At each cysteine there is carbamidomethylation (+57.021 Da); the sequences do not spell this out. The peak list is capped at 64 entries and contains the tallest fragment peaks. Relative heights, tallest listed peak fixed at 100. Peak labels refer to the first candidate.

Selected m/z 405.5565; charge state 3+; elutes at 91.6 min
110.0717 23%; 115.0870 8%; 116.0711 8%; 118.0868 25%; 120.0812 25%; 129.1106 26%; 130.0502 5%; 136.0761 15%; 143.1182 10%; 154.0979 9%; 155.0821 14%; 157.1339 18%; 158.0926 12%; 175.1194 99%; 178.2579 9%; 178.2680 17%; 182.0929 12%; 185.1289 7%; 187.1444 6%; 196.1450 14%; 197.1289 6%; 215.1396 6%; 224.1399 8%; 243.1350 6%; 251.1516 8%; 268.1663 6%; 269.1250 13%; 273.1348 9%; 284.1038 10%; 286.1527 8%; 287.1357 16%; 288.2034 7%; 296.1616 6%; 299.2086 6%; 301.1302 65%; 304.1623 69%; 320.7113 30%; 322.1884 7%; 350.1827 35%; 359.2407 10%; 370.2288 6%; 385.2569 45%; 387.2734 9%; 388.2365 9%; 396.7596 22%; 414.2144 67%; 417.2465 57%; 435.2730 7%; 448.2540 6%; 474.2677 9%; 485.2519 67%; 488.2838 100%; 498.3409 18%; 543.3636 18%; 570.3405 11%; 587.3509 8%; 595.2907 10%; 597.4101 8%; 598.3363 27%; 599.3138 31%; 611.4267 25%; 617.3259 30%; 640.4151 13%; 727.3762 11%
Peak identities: 175.1194 is y1; 304.1623 is y2; 417.2465 is y3; 488.2838 is y4; 617.3259 is y5; 301.1302 is b2; 414.2144 is b3; 485.2519 is b4; 598.3363 is b5; 727.3762 is b6; 158.0926 is y1-NH3; 286.1527 is y2-H2O; 287.1357 is y2-NH3; 599.3138 is y5-H2O; 273.1348 is a2; 570.3405 is a5; 157.1339 is int(LA-CO); 185.1289 is int(LA); 215.1396 is int(IE-CO); 243.1350 is int(IE); 251.1516 is int(HL); 322.1884 is int(HLA); 435.2730 is int(HLAI); 110.0717 is H immonium; 136.0761 is Y immonium
Sequences that fit: {"YHLAIEAIER": "99%"}
Modifications: none
Chemical formula: C55H87N15O16
Monoisotopic mass: 1213.6455 Da
Precursor error: +1.8 ppm
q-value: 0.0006
Source protein: Probable phosphoketolase (RHE_CH03442, Q2K4N7)

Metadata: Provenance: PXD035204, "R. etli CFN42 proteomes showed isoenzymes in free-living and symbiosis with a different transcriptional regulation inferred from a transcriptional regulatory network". Species of origin: Rhizobium etli CFN 42. The sample: strain: CFN42; material: free-living cells; setting: free-living culture; time: 6 h growth; medium: minimal medium with ammonium chloride and succinate. The digestion used trypsin. Instrument: LTQ, HCD.